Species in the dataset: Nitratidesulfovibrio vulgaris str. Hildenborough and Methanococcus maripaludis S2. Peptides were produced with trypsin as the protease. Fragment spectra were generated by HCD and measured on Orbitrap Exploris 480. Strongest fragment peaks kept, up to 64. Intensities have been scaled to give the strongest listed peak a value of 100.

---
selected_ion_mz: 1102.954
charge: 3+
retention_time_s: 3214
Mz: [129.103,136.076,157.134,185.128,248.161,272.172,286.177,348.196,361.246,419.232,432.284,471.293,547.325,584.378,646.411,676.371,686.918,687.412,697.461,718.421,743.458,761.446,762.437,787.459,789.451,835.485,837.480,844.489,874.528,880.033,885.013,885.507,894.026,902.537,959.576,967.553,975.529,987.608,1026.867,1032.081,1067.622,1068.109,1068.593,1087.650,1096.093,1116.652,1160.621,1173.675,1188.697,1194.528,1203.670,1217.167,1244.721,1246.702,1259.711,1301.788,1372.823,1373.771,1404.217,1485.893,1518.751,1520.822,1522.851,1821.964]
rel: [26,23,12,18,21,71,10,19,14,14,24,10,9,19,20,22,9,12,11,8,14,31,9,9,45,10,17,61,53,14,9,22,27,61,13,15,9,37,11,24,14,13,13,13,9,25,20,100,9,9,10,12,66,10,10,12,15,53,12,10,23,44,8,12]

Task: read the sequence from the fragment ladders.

The uncharged mass of the precursor at m/z 1102.954 (3+) is 3305.840 Da.

y ions: C-terminus first, starting mass water plus a proton (19.018):
y2 248.161: +229.143 = perhaps K + T (order unknown)
y3 361.246: +113.085 = L/I
y4 432.284: +71.038 = A
y6 646.411: +214.127 = perhaps L/I + T (order unknown)
y7 761.446: +115.035 = D
y8 874.528: +113.082 = L/I
y9 987.608: +113.080 = L/I
y10 1116.652: +129.044 = E
y11 1173.675: +57.023 = G
y12 1244.721: +71.046 = A
y13 1373.771: +129.050 = E
y14 1520.822: +147.051 = F
y? 1821.964: +301.142 = an unread stretch
Spacing between the final y ion and MH+: 1484.88 = an unread stretch

The b series goes from the N-terminus, and its starting value is a proton (1.007):
b2 185.128: +184.121 = perhaps A + L/I (order unknown)
b3 348.196: +163.068 = Y
b4 419.232: +71.036 = A
b5 547.325: +128.093 = K
b6 676.371: +129.046 = E
b7 789.451: +113.080 = L/I
b8 902.537: +113.086 = L/I
b10 1087.650: +185.113 = perhaps G + K (order unknown)
b11 1188.697: +101.047 = T
b12 1301.788: +113.091 = L/I
b13 1372.823: +71.035 = A
b14 1485.893: +113.070 = L/I

Together the steps give (184.121 Da)YAKELL(185.113 Da)TLAL(301.142 Da)FEAGELLD(214.127 Da)AL(229.143 Da), with each open stretch written as its mass. Leu and Ile weigh the same, so both are written L.

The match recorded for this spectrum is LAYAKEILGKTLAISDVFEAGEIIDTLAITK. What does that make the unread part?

184.121 = LA (calculated 184.121)
185.113 = GK (calculated 185.116)
301.142 = SDV (calculated 301.127)
214.127 = TL (calculated 214.132)
229.143 = TK (calculated 229.143)
Its calculated mass is 3305.837 Da, and the precursor gives 3305.840.

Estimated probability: 99%
Ions assigned: 248.161 y2 | 361.246 y3 | 432.284 y4 | 646.411 y6 | 761.446 y7 | 874.528 y8 | 987.608 y9 | 1116.652 y10 | 1173.675 y11 | 1244.721 y12 | 1373.771 y13 | 1520.822 y14 | 1821.964 y17 | 1259.711 y24++ | 185.128 b2 | 348.196 b3 | 419.232 b4 | 547.325 b5 | 676.371 b6 | 789.451 b7 | 902.537 b8 | 1087.650 b10 | 1188.697 b11 | 1301.788 b12 | 1372.823 b13 | 686.918 b13++ | 1485.893 b14 | 743.458 b14++ | 844.489 b16++ | 894.026 b17++ | 967.553 b18++ | 1032.081 b19++ | 1096.093 b21++ | 1160.621 b22++ | 1217.167 b23++ | 129.103 y1-H2O | 885.507 b8-NH3 | 835.485 b16-H2O++ | 885.013 b17-H2O++ | 157.134 a2 | 286.177 internal-TLA | 136.076 Y immonium